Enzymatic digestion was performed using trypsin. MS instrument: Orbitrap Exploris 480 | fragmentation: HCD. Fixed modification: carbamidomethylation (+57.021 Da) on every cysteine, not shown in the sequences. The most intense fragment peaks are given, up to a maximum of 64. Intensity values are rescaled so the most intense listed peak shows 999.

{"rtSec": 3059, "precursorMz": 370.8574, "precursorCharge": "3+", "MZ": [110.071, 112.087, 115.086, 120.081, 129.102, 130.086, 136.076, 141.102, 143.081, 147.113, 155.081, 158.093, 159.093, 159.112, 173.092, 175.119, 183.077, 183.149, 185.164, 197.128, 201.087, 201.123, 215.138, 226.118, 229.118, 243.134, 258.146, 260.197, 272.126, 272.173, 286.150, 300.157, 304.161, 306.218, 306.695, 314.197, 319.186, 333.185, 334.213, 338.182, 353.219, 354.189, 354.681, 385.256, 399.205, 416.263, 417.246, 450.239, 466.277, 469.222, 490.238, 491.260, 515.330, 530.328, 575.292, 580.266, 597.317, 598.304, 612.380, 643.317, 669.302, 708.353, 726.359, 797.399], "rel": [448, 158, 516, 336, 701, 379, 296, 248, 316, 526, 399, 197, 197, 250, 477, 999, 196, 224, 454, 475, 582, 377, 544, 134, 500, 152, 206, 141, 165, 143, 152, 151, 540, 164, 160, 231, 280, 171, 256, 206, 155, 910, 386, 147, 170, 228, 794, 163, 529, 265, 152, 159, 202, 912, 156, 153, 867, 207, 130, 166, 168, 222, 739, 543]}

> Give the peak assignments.
147.113	y1 +K
466.277	y3 +YR
597.317	y4 +M
726.359	y5 +E
797.399	y6 +A
399.205	y6++
243.134	b2 +LE
129.102	y1-H2O
130.086	y1-NH3
708.353	y5-H2O
354.681	y5-H2O++
490.238	y8-H2O++
215.138	a2
272.126	internal EAA
112.087	imm R-NH3
136.076	imm Y

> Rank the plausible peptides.
LEAAEMYRK (confidence 0.99)

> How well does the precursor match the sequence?
The calculated m/z comes out at 370.8586, for an error of -3.2 ppm.

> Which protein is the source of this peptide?
Uridine 5'-monophosphate synthase (Umps, P13439), residues 460 to 468.

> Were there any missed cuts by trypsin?
Count: 1. Location: after R8.

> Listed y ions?
y1, y3, y4, y5 and y6.